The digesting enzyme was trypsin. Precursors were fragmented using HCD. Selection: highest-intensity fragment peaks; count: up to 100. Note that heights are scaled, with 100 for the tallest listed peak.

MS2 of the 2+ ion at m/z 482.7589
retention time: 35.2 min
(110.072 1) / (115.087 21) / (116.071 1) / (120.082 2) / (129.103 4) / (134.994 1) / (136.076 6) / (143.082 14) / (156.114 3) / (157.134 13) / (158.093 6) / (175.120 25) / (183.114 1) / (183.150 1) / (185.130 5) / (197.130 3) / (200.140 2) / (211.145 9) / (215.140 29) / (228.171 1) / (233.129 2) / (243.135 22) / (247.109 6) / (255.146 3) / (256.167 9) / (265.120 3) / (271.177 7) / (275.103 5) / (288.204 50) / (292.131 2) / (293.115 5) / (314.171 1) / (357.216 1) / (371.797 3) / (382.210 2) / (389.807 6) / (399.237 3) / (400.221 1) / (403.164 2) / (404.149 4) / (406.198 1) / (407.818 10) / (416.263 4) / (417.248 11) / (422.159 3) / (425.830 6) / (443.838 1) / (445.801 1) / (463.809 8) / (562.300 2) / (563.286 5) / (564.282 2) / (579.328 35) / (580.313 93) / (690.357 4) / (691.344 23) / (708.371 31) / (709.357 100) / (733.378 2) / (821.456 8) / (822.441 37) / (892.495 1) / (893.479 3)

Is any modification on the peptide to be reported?
Yes, this peptide carries deamidation on Q6.

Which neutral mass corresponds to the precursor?
963.503 Da, from (m/z − 1.00728) × 2.

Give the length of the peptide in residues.
Length: 8 residues.

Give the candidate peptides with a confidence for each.
#1 AAIEYQ(deam)LR	99%

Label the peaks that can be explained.
175.120  y1
288.204  y2
417.248  y3
580.313  y4
709.357  y5
822.441  y6
893.479  y7
143.082  b2
256.167  b3
158.093  y1-17
271.177  y2-17
399.237  y3-18
400.221  y3-17
562.300  y4-18
563.286  y4-17
691.344  y5-18
115.087  a2
228.171  a3
157.134  int AI-28
185.130  int AI
215.140  int IE-28
243.135  int IE
265.120  int EY-28
275.103  int EY-18
293.115  int EY
314.171  int AIE
404.149  int EYQ(deam)-18
406.198  int IEY
422.159  int EYQ(deam)
136.076  Y immonium

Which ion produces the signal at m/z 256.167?
The ion b3 accounts for m/z 256.167: the first 3 residues (AAI), charge 1+.

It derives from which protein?
Intraflagellar transport protein 70B (IFT70B, Q8N4P2), residues 258 to 265; it is shared, with other genes numbering 1.

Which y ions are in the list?
y1, y2, y3, y4, y5, y6 and y7.